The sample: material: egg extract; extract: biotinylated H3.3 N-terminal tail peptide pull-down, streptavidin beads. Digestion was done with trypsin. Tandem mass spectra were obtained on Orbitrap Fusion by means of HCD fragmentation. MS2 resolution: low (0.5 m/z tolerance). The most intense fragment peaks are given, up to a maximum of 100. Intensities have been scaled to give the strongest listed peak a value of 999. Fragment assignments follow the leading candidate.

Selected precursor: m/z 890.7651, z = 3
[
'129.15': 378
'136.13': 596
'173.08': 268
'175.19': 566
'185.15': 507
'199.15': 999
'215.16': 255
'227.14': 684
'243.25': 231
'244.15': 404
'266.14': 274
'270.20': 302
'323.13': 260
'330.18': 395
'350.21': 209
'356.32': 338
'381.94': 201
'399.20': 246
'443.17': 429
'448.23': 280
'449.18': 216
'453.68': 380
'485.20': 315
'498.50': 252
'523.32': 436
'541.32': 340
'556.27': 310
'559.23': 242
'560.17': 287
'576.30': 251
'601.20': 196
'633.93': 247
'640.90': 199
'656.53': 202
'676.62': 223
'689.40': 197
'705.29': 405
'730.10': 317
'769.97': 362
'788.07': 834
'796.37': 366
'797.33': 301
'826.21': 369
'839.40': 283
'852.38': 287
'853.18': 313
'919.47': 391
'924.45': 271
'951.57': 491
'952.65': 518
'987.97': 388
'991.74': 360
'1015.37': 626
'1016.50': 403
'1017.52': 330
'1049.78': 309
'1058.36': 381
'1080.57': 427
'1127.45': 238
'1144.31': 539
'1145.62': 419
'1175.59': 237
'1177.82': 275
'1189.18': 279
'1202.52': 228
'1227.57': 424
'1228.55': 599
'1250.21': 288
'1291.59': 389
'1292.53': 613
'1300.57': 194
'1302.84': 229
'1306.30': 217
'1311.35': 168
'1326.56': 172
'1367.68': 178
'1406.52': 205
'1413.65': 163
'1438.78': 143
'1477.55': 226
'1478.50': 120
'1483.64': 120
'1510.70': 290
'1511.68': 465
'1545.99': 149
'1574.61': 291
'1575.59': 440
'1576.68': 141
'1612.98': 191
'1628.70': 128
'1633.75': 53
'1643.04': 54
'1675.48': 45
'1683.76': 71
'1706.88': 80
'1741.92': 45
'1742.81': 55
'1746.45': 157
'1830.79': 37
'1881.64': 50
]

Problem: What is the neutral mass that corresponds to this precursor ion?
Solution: 2669.273 Da = 3 × (m/z − 1.00728).

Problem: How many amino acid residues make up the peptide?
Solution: Peptide length = 24 residues.

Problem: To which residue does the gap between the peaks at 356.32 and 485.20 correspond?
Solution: A gap of 128.88 fits glutamate (E), residue mass 129.04.

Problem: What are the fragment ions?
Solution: y1 at 175.19; y3²⁺ at 173.08; y4 at 448.23; y5 at 576.30; y6 at 705.29; y7 at 852.38; y8 at 1015.37; y9 at 1144.31; y10 at 1291.59; y12 at 1477.55; y13 at 1574.61; y13²⁺ at 788.07; y14 at 1675.48; y19²⁺ at 1058.36; b2 at 227.14; b3 at 356.32; b4 at 485.20; b4²⁺ at 243.25; b5 at 556.27; b9 at 924.45; b10²⁺ at 498.50; b13²⁺ at 640.90; y5-NH3 at 559.23; y9-NH3 at 1127.45; b12-H2O at 1175.59; a2 at 199.15; imm(Y) at 136.13; y8 isotope at 1016.50; y12 isotope at 1478.50

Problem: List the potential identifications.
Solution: IIEEAPATVATPSVFEYM[Oxidation]EQCAVR, near certain

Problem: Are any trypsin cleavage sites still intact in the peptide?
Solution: Count: 0.

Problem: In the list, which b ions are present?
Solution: b2, b3, b4, b5, b9, b10 and b13.